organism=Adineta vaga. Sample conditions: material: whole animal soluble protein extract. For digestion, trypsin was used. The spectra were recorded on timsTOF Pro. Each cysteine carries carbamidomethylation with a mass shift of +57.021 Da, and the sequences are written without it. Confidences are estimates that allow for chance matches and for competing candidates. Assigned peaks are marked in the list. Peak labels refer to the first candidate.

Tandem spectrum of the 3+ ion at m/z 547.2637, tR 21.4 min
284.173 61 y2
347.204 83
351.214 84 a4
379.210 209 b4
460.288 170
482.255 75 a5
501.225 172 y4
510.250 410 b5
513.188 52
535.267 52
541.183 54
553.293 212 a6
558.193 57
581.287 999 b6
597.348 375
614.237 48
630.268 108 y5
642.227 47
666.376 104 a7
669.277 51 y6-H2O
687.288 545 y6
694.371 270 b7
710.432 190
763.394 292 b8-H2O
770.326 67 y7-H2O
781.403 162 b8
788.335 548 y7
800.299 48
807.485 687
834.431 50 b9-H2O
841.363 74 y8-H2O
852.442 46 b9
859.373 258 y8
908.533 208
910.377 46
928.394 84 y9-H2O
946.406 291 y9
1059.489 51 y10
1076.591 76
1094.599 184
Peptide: HAGLMAISATGEGCHK (prob. 50%); else HAGLMALSATGEGCHK (prob. 50%)
I/L variants: identical fragment masses.
Probable co-eluting peptide: GETPLHLATR, 2+, precursor 547.80. Ions: y3 347.204, y4 460.288, y5 597.348, y6 710.432, y7 807.485, y8 908.533